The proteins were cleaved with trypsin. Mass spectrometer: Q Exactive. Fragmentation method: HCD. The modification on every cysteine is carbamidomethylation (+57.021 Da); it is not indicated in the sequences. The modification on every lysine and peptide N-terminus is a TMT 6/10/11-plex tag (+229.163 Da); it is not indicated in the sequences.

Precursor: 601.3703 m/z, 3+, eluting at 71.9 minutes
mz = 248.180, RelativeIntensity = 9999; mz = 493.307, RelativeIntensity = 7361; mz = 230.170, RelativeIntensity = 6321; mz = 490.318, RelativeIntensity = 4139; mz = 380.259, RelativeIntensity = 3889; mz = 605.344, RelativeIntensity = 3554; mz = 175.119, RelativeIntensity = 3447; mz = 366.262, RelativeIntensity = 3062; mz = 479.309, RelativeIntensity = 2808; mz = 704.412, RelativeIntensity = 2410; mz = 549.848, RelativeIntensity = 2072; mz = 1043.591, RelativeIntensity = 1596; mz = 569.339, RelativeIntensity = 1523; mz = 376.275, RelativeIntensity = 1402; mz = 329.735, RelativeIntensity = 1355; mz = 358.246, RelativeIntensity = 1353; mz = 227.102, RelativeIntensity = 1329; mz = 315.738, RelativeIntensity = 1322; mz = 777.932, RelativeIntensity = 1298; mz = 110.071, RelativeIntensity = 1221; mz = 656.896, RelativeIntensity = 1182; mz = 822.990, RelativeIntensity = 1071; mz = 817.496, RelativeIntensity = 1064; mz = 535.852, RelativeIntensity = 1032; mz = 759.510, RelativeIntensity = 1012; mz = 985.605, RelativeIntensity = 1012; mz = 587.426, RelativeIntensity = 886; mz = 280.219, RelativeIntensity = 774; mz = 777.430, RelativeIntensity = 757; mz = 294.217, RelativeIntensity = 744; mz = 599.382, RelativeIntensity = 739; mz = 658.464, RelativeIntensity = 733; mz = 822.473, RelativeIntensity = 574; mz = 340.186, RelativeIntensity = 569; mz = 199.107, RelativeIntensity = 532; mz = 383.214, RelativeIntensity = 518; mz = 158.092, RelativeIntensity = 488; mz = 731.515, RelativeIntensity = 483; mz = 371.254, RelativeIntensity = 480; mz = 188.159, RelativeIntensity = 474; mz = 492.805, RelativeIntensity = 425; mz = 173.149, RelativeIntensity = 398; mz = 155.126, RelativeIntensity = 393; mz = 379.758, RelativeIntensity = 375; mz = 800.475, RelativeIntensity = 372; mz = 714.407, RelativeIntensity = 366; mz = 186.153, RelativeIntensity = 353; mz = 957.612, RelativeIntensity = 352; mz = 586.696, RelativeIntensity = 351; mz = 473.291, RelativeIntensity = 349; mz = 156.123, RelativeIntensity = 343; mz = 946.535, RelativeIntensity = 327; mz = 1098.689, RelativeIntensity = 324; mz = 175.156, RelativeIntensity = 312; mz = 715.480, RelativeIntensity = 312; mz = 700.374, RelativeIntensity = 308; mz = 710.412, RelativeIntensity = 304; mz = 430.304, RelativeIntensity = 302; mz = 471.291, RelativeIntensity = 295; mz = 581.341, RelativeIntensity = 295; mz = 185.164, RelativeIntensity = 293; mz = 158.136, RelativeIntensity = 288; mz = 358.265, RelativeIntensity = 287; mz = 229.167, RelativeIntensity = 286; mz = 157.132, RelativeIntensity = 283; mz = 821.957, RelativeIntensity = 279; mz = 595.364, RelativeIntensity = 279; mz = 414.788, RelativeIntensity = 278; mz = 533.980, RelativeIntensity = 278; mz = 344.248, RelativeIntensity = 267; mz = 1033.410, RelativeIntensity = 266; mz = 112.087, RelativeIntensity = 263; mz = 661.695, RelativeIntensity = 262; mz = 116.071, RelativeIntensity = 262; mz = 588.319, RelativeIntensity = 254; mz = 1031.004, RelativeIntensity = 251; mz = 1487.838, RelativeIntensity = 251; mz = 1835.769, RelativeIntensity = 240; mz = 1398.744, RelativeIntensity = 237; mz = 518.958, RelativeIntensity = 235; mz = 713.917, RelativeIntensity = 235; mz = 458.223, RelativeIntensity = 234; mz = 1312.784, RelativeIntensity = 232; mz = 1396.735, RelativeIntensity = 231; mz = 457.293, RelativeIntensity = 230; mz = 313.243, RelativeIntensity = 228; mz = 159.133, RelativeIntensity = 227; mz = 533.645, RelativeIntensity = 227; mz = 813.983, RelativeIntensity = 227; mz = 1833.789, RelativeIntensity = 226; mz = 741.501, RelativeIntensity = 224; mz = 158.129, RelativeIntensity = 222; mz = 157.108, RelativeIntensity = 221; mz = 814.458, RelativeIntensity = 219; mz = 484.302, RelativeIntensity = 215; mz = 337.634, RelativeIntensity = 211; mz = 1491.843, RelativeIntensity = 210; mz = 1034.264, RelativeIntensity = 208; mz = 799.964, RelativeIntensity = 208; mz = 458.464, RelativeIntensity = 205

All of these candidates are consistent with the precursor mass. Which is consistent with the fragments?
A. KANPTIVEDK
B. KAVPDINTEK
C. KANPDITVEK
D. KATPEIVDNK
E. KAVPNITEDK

KATPEIVDNK, labeled D. b and y ions matched in the spectrum: 6 for A, 6 for B, 7 for C, 21 for D and 6 for E.

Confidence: 99%
What each peak is:
376.275  y1
490.318  y2
605.344  y3
704.412  y4
817.496  y5
946.535  y6
1043.591  y7
587.426  b1
294.217  b1^2+
658.464  b2
329.735  b2^2+
759.510  b3
380.259  b3^2+
985.605  b5
493.307  b5^2+
1098.689  b6
549.848  b6^2+
599.382  b7^2+
1312.784  b8
656.896  b8^2+
713.917  b9^2+
358.265  y1-H2O
473.291  y2-NH3
588.319  y3-NH3
800.475  y5-NH3
741.501  b3-H2O
371.254  b3-H2O^2+
484.302  b5-H2O^2+
731.515  a3
957.612  a5
595.364  p-H2O^3+
199.107  internal TP
227.102  internal PE
340.186  internal PEI
230.170  tag ion